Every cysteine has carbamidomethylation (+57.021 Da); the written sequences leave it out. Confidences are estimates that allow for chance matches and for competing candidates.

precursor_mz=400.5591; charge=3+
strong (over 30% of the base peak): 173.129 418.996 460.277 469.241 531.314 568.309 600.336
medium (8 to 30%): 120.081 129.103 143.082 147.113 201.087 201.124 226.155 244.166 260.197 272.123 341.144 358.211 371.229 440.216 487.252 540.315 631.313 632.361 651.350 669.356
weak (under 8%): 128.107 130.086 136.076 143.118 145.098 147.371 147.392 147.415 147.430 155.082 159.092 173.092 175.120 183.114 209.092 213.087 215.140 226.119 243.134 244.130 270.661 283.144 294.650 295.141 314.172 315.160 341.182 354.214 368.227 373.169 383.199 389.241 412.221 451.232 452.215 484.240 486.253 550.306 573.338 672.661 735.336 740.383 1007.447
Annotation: {"129.103": "y1-H2O", "130.086": "y1-NH3", "143.082": "int(AA)", "145.098": "int(TA-CO)", "147.113": "y1", "155.082": "int(PG)", "173.092": "int(TA)", "173.129": "int(VT-CO)", "183.114": "int(VT-H2O)", "201.087": "int(AE)", "201.124": "int(VT)", "215.140": "int(EI-CO)", "226.119": "b5-H2O 2+", "226.155": "b2", "243.134": "int(EI)", "244.130": "int(TAA)", "260.197": "y2", "272.123": "int(AAE)", "314.172": "int(AEI)", "341.144": "int(PGAD)", "354.214": "b4", "371.229": "y3-H2O", "373.169": "int(TAAE)", "389.241": "y3", "440.216": "int(PGADV)", "451.232": "b5-H2O", "452.215": "b5-NH3", "460.277": "y4", "469.241": "b5", "531.314": "y5", "540.315": "a6", "568.309": "b6", "600.336": "precursor 2+", "632.361": "y6", "651.350": "b7-H2O", "669.356": "b7"}
Candidate: KPGADVTAAEIK
ID confidence: 99%
Lower-ranked matches: -
Modified residues: none
Share of listed intensity explained: 77%
Organism: Trichoplusia ni
Order taken from the database: K1-P2, G3-A4

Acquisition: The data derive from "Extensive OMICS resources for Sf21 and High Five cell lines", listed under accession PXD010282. Species in the dataset: Spodoptera frugiperda and Trichoplusia ni. Proteogenomic resource study building genome assemblies and gene predictions for the insect cell lines Sf21 (Spodoptera frugiperda) and High Five (Trichoplusia ni). Deep proteomes of each cell line were acquired to validate predicted genes; there is no experimental treatment. Experimental condition: strain: High Five; material: cells; extract: tryptic peptides, high pH reversed-phase prefractionated; method: MaxQuant Andromeda peak list, HCD FTMS. Enzyme: trypsin. Note that fragments of known charge are reported as if singly charged.